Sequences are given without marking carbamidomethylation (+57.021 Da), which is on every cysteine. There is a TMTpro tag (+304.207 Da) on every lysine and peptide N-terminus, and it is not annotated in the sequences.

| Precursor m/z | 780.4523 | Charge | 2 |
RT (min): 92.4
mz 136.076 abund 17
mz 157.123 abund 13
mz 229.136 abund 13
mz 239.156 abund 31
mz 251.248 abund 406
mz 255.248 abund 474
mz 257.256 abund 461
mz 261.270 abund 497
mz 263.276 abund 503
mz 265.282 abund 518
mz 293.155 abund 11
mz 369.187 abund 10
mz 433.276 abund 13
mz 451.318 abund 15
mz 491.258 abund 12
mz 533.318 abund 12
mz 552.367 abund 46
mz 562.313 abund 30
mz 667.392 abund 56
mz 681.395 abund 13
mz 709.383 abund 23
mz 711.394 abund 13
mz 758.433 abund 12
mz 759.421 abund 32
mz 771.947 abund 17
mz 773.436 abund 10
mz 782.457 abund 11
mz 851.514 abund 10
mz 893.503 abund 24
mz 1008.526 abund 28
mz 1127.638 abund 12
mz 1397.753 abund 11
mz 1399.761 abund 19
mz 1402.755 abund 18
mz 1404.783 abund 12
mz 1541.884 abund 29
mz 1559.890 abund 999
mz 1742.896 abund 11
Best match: QEFAIDTK
Chance of being right: 90%
Calculated monoisotopic mass: 1558.8852 Da; Explained intensity: 28%; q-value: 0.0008; Stretches of unproven order: A4-I5
Ion assignments: {"451.318": "y1+", "552.367": "y2+", "667.392": "y3+", "851.514": "y5+", "433.276": "b1+", "562.313": "b2+", "709.383": "b3+", "893.503": "b5+", "1008.526": "b6+", "681.395": "a3+", "1559.890": "parent+"}

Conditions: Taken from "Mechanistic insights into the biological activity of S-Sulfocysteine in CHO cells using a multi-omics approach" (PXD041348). Species: Cricetulus griseus. Conditions of this sample: run type: fraction series; strain: CHO-K1 GS; material: cells; extract: tryptic peptides, high pH reversed-phase fraction; fraction: fraction 2. Protease for the digest: trypsin. Acquisition was done on timsTOF Pro.